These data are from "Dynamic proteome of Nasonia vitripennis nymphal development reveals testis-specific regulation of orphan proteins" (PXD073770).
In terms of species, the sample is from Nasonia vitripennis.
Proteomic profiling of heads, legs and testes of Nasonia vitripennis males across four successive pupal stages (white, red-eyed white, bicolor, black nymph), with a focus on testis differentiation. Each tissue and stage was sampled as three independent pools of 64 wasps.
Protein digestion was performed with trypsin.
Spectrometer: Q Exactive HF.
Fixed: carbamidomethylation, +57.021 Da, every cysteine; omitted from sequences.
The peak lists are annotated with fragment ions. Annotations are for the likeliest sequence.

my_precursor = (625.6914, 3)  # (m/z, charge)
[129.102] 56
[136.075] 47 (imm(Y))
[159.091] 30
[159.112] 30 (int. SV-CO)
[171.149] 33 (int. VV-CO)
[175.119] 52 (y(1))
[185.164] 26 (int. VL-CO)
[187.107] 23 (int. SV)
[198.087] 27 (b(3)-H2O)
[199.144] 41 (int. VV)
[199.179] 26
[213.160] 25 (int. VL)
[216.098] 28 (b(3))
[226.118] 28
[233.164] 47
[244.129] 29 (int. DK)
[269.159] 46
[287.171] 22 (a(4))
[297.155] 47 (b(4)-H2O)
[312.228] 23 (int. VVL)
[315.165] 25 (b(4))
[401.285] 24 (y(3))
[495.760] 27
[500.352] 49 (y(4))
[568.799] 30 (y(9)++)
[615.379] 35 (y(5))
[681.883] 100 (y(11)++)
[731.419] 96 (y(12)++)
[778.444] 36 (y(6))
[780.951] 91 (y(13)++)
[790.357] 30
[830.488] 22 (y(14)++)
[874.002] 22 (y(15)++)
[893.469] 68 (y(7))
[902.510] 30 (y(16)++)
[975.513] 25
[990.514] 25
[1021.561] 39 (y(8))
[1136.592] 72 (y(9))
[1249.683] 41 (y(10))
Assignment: AGSVVVLLDKDYDVLIR
Assignment confidence: firm, 99%
Modified residues: none; Chemical formula: C85H143N21O26; Mass error: +0.6 ppm; Cleavages seen: 15 of 16; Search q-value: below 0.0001; Source protein: Uncharacterized protein (100122875, A0A7M7INM5); Organism: Nasonia vitripennis; Residues whose order the peaks leave open: none